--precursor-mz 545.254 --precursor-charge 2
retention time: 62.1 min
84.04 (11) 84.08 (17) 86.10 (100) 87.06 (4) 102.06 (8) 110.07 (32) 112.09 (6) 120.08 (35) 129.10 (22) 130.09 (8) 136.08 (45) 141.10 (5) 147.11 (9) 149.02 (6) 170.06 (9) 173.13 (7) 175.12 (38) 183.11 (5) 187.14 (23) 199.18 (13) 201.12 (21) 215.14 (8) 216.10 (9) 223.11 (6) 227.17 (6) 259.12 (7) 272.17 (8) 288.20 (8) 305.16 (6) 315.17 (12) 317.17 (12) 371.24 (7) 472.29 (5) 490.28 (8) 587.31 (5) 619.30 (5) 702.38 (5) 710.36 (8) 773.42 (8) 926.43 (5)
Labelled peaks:
175.12  y1
490.28  y4
710.36  y6
926.43  y8
223.11  a2
84.04  imm(E-H2O)
102.06  imm(E)
112.09  imm(R-NH3)
120.08  imm(F)
136.08  imm(Y)
Best match: YSEGYPFAR (98%)
Chemical formula: C51H68N12O15 | Calculated mass: 1088.4927 Da | Matched intensity: 30% | Bond coverage: 4 of 8 | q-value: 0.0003 | Neutral mass: 1088.493 Da

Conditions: The sample was obtained from Schistosoma mansoni. Sample details: material: male head; time: adult, 45 days after mouse infection; sex: male. The enzyme used for digestion was trypsin.